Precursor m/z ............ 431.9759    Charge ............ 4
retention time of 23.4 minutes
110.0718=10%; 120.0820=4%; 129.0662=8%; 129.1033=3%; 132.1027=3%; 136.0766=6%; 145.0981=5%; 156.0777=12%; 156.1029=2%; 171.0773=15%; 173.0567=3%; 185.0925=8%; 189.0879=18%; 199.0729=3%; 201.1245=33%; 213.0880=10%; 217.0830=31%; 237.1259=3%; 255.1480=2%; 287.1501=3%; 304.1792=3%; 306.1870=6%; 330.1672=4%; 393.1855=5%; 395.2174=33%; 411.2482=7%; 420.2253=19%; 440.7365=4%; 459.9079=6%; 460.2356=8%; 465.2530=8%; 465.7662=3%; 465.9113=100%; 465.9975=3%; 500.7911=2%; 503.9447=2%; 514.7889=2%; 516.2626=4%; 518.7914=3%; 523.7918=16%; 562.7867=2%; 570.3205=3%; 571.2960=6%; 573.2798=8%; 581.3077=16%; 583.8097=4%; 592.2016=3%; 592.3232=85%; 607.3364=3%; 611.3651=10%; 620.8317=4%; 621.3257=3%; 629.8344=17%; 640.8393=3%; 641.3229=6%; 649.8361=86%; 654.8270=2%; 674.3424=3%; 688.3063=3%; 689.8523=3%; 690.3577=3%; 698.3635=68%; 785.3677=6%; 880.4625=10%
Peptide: TDIPDFRPGDTVRVH
Confidence: secure
Other possibilities: none close
Calculated monoisotopic mass: 1723.8642 Da
Precursor error: +6.0 ppm
Backbone bonds with an ion: 10 of 14
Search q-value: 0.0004
Protein match: Large ribosomal subunit protein bL19 (rplS, A0A1M6KV44)
Precursor neutral mass: 1723.874 Da
Specificity: one end was not made by the enzyme
Peak annotations:
110.0718: Imm-H
120.0820: Imm-F
156.0777: y1
173.0567: internal GD
185.0925: internal PD-CO
189.0879: a2
199.0729: b2-H2O
201.1245: internal TV
213.0880: internal PD
217.0830: b2
255.1480: y2
304.1792: internal FR
306.1870: y5^2+
330.1672: b3
395.2174: y10^3+
411.2482: y3
440.7365: y8^2+
465.9113: y12^3+
516.2626: internal PDFR
518.7914: y9^2+
583.8097: y10-NH3^2+
592.3232: y10^2+
611.3651: y5
641.3229: y11-NH3^2+
649.8361: y11^2+
689.8523: y12-NH3^2+
690.3577: y12-NH3^2+ iso1
698.3635: y12^2+
880.4625: y8

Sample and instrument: Sample: Desulfofundulus sp. TPOSR. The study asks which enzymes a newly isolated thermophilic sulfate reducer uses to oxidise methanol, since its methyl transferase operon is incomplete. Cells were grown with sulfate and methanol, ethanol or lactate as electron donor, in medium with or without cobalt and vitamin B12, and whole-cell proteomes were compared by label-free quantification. Sample conditions: strain: TPOSR (DSM 110707); genome: GCF_011393055.1; material: cells; time: mid-exponential phase. Digest: trypsin. For these measurements the instrument was Orbitrap Exploris 480 and fragmentation was done by HCD.